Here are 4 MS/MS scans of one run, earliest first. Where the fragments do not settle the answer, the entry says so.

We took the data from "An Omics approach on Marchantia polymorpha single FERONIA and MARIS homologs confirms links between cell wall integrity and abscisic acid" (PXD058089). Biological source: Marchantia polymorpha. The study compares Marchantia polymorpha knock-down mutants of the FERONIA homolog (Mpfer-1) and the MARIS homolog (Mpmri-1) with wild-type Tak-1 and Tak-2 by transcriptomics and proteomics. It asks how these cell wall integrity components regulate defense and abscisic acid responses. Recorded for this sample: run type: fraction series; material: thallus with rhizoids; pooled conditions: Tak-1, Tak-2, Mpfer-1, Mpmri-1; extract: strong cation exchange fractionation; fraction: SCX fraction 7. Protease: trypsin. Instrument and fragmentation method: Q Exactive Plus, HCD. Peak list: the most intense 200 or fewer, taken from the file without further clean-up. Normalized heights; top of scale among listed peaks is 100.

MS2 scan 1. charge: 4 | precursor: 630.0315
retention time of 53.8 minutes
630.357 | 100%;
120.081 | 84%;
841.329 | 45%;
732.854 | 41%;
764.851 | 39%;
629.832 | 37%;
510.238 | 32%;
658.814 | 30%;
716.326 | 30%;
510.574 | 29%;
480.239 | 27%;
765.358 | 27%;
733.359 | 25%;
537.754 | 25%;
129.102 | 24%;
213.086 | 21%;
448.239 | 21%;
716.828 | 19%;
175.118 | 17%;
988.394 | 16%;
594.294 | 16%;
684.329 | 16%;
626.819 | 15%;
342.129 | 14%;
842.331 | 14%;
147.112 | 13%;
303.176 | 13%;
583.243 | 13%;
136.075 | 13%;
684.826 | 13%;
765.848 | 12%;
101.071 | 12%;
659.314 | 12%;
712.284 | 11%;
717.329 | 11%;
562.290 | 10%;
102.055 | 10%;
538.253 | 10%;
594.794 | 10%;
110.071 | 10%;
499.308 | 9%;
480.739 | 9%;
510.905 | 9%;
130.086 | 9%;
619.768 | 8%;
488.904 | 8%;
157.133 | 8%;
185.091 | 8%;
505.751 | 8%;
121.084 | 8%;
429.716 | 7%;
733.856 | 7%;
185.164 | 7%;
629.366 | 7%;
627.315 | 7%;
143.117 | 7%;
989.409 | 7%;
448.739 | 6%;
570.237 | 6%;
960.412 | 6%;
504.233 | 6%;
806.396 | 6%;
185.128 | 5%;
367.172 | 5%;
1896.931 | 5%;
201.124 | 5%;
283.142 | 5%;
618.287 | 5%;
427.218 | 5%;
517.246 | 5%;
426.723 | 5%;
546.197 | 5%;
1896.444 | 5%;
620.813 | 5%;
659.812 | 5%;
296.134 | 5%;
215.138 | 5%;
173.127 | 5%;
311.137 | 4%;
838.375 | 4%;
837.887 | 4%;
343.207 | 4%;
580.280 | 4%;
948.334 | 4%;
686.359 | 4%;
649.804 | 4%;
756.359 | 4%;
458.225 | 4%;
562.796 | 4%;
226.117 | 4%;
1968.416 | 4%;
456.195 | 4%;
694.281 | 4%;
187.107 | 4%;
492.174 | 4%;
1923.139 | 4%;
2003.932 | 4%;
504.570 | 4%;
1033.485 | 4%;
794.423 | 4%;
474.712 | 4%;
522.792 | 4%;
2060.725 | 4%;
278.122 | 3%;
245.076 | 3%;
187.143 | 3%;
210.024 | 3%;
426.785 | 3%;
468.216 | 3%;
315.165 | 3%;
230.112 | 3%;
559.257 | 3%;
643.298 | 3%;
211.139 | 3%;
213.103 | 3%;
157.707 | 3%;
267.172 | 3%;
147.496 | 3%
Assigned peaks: 175.118 (y1 +R) | 343.207 (y3 +PA) | 499.308 (y4 +R) | 429.716 (y7++ +PM[+15.9949]D) | 480.239 (y8++ +T) | 537.754 (y9++ +D) | 594.294 (y10++ +I) | 658.814 (y11++ +E) | 716.326 (y12++ +D) | 764.851 (y13++ +P) | 510.238 (y13+++) | 838.375 (y14++ +F) | 559.257 (y14+++) | 296.134 (b3 +ASH) | 367.172 (b4 +A) | 468.216 (b5 +T) | 583.243 (b6 +D) | 712.284 (b7 +E) | 841.329 (b8 +E) | 988.394 (b9 +F) | 794.423 (y7-CH4SO) | 448.239 (y8-CH4SO++) | 505.751 (y9-CH4SO++) | 562.290 (y10-CH4SO++) | 626.819 (y11-CH4SO++) | 649.804 (y11-H2O++) | 684.329 (y12-CH4SO++) | 732.854 (y13-CH4SO++) | 278.122 (b3-H2O) | 694.281 (b7-H2O) | 185.091 (internal-PD-CO) | 213.086 (internal-PD) | 245.076 (internal-DE) | 342.129 (internal-PDE) | 427.218 (internal-IDTP) | 570.237 (internal-PDEID) | 102.055 (imm. E) | 110.071 (imm. H) | 120.081 (imm. F) | 121.084 (imm. F M+1) | 448.739 (y8-CH4SO++ M+1) | 480.739 (y8++ M+1) | 510.574 (y13+++ M+1) | 510.905 (y13+++ M+2) | 538.253 (y9++ M+1) | 562.796 (y10-CH4SO++ M+1) | 594.794 (y10++ M+1) | 659.314 (y11++ M+1) | 659.812 (y11++ M+2) | 684.826 (y12-CH4SO++ M+1) | 716.828 (y12++ M+1) | 717.329 (y12++ M+2) | 733.359 (y13-CH4SO++ M+1) | 733.856 (y13-CH4SO++ M+2) | 765.358 (y13++ M+1) | 842.331 (b8 M+1)
Best candidate: ASHATDEEFPDEIDTPM[+15.9949]DRPAR at M+1
Confidence: 0.98

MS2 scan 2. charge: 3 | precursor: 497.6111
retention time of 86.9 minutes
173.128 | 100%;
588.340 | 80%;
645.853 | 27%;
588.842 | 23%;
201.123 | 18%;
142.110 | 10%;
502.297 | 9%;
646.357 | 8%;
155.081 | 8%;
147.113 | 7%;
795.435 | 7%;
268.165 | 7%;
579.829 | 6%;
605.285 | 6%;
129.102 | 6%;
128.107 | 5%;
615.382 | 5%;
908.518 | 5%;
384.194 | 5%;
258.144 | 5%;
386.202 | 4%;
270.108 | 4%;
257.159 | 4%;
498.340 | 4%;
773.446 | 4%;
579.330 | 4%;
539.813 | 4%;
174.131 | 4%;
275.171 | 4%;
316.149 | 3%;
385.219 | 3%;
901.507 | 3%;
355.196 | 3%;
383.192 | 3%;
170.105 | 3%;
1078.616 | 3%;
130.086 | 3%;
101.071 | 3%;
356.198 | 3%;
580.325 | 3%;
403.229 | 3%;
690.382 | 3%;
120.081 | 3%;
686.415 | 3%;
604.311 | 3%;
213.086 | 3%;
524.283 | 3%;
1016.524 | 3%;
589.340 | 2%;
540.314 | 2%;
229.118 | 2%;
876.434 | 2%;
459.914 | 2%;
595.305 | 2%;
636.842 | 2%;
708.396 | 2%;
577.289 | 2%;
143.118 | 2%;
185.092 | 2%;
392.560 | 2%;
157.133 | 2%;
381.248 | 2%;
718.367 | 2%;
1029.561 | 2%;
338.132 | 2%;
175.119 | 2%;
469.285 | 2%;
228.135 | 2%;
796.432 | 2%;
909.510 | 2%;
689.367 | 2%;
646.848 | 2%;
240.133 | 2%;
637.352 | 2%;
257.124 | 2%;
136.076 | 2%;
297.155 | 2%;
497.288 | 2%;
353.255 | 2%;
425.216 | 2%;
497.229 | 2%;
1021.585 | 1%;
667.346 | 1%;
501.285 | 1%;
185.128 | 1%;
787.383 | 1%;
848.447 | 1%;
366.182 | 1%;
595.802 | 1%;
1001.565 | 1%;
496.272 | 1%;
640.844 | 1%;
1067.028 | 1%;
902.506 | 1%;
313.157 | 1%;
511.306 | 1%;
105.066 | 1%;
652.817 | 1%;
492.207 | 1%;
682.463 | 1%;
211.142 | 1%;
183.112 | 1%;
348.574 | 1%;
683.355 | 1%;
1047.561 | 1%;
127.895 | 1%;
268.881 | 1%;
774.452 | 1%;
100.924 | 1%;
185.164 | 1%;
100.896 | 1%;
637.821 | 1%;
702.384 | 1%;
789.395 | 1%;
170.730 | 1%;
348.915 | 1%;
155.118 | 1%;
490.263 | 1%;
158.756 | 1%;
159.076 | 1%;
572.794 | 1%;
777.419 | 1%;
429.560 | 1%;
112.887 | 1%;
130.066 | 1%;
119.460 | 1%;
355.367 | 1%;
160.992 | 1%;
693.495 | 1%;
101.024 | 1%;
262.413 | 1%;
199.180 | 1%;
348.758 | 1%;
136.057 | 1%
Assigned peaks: no assignments
Best candidate: no confident match

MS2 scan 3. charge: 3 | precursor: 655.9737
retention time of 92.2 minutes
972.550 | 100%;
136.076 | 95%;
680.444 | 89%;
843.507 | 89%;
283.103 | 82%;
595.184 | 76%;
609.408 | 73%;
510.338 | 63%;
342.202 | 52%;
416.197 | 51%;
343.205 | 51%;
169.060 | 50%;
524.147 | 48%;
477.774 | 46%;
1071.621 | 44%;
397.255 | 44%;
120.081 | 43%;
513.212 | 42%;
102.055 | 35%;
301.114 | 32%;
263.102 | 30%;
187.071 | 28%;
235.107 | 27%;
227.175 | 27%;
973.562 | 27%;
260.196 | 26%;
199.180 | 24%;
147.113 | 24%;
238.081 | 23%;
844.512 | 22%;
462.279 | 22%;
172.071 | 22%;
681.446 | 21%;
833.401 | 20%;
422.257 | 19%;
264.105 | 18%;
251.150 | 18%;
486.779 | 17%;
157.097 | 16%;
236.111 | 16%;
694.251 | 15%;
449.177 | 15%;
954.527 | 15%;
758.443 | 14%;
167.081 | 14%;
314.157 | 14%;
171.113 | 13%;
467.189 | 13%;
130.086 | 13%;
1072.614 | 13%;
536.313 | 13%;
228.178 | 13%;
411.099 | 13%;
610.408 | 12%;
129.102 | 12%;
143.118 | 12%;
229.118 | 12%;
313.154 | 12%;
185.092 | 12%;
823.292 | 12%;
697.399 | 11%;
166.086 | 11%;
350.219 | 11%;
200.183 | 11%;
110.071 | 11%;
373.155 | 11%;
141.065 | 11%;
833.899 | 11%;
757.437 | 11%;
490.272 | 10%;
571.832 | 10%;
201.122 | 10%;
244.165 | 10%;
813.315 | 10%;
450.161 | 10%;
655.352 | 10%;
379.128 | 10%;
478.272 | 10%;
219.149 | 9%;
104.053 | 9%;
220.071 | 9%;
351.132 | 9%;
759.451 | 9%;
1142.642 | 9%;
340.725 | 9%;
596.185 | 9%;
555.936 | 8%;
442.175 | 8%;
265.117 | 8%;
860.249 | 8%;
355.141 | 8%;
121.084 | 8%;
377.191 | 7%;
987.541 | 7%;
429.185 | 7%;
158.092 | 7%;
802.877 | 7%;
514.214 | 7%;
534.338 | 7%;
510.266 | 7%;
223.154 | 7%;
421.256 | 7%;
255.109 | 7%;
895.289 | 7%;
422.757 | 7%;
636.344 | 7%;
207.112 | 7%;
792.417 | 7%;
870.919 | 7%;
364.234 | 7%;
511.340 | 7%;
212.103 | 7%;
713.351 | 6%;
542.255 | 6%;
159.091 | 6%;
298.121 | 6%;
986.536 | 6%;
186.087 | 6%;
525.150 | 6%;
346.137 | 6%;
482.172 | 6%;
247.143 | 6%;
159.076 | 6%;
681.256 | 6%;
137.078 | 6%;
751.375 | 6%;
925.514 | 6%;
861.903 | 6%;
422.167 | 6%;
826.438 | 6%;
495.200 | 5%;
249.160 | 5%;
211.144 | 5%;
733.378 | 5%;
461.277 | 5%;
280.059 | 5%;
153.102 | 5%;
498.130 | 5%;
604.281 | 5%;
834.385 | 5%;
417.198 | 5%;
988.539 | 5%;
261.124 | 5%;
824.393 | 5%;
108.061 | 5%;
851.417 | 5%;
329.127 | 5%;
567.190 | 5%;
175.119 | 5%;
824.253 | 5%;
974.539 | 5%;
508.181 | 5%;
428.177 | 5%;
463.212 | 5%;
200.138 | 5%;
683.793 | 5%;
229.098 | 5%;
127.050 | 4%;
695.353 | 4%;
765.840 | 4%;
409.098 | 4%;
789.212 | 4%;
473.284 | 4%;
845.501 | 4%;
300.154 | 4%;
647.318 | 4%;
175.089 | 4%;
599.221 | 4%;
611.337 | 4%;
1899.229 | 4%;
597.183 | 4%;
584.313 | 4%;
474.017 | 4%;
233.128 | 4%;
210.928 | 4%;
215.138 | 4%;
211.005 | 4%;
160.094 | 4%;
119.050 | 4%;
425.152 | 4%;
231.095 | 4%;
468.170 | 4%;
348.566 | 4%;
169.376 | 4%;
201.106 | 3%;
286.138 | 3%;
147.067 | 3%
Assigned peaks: 147.113 (y1 +K) | 260.196 (y2 +L) | 397.255 (y3 +H) | 510.338 (y4 +L) | 609.408 (y5 +V) | 680.444 (y6 +A) | 340.725 (y6++) | 843.507 (y7 +Y) | 422.257 (y7++) | 972.550 (y8 +E) | 486.779 (y8++) | 1071.621 (y9 +V) | 536.313 (y9++) | 571.832 (y10++ +A) | 833.401 (y15++) | 555.936 (y15+++) | 187.071 (b2 +EG) | 301.114 (b3 +N) | 824.253 (b8) | 895.289 (b9 +A) | 129.102 (y1-H2O) | 130.086 (y1-NH3) | 477.774 (y8-H2O++) | 824.393 (y15-H2O++) | 169.060 (b2-H2O) | 283.103 (b3-H2O) | 467.189 (b5-H2O) | 468.170 (b5-NH3) | 102.055 (a1) | 159.076 (a2) | 143.118 (internal-AV-CO) | 157.097 (internal-PS-CO) | 167.081 (internal-PS-H2O) | 171.113 (internal-AV) | 172.071 (internal-GN) | 185.092 (internal-PS) | 201.122 (internal-VE-CO) | 207.112 (internal-YA-CO) | 212.103 (internal-NP) | 223.154 (internal-LH-CO) | 229.118 (internal-VE) | 235.107 (internal-YA) | 251.150 (internal-LH) | 280.059 (internal-GC[+47.9847]A) | 300.154 (internal-AVE) | 350.219 (internal-VLH) | 364.234 (internal-LHL) | 373.155 (internal-PSMG) | 379.128 (internal-GC[+47.9847]AV) | 411.099 (internal-MGC[+47.9847]A) | 421.256 (internal-AVLH) | 524.147 (internal-PSMGC[+47.9847]) | 595.184 (internal-PSMGC[+47.9847]A) | 104.053 (imm. M) | 110.071 (imm. H) | 136.076 (imm. Y) | 137.078 (imm. Y M+1) | 422.757 (y7++ M+1) | 478.272 (y8-H2O++ M+1) | 511.340 (y4 M+1) | 525.150 (internal-PSMGC[+47.9847] M+1) | 596.185 (internal-PSMGC[+47.9847]A M+1) | 597.183 (internal-PSMGC[+47.9847]A M+2) | 610.408 (y5 M+1) | 681.446 (y6 M+1) | 833.899 (y15++ M+1) | 844.512 (y7 M+1) | 973.562 (y8 M+1)
Best candidate: EGNPSMGC[+47.9847]AVEYAVLHLK
Confidence: 0.85

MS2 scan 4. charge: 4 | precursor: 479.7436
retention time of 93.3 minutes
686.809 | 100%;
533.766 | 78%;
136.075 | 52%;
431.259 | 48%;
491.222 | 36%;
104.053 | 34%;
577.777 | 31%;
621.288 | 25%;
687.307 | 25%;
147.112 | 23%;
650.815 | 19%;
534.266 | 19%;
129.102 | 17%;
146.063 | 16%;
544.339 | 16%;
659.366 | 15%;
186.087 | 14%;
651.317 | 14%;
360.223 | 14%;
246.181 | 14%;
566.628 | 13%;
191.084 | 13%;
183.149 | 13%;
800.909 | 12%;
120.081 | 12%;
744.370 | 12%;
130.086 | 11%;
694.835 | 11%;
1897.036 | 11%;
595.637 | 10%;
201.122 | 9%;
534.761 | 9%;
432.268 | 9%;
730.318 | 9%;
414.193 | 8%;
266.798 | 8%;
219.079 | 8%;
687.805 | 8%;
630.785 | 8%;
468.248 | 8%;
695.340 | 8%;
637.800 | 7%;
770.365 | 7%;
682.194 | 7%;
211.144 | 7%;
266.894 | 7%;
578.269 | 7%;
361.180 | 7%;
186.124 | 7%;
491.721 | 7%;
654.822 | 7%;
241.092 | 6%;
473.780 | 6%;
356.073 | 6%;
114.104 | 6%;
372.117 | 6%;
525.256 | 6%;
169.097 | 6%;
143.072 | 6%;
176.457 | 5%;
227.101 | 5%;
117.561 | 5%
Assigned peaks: 147.112 (y1 +K) | 246.181 (y2 +V) | 360.223 (y3 +N) | 431.259 (y4 +A) | 544.339 (y5 +I) | 694.835 (y12++) | 744.370 (y13++ +V) | 800.909 (y14++ +L) | 219.079 (b2 +MS) | 129.102 (y1-H2O) | 130.086 (y1-NH3) | 191.084 (a2) | 104.053 (imm. M) | 136.075 (imm. Y) | 695.340 (y12++ M+1)
Best candidate: MSPLVSTLNLYDIANVK with a calcium ion in place of two protons (+37.947 Da); the site is not settled
Confidence: 0.90